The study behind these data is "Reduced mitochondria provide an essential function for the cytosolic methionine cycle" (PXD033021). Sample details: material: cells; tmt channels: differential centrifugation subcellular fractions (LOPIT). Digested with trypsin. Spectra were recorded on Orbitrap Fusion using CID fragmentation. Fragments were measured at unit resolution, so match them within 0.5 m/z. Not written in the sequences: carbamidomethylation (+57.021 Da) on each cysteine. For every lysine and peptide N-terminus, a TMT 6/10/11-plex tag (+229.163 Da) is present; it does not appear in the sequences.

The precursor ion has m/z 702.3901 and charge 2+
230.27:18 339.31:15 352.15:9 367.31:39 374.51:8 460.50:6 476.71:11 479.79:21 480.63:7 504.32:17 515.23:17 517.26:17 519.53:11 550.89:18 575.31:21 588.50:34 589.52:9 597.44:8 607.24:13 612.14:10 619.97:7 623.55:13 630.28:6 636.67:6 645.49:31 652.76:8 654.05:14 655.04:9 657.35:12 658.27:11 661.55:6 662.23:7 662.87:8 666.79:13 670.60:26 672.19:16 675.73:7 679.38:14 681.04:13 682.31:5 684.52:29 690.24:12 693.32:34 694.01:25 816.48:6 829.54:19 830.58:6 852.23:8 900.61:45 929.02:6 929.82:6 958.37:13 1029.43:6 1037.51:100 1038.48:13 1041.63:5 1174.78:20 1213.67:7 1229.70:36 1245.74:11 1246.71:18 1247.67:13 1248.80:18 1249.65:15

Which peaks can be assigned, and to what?
m/z 339.31: a(1)
m/z 367.31: b(1)
m/z 504.32: b(2)
m/z 517.26: y(5)
m/z 519.53: y(10)(2+)
m/z 550.89: b(9)(2+)
m/z 575.31: b(3)
m/z 588.50: y(6)
m/z 589.52: y(6) 13C
m/z 693.32: precursor-H2O(2+)
m/z 816.48: b(5)
m/z 829.54: y(8)
m/z 830.58: y(8) 13C
m/z 900.61: y(9)
m/z 1029.43: b(8)
m/z 1037.51: y(10)
m/z 1038.48: y(10) 13C
m/z 1229.70: b(10)

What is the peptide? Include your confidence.
HHAQLAAAAER, firm, 99%

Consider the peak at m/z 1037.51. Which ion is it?
m/z 1037.51 is assigned as y(10), that is, the last 10 residues (HAQLAAAAER), charge 1+.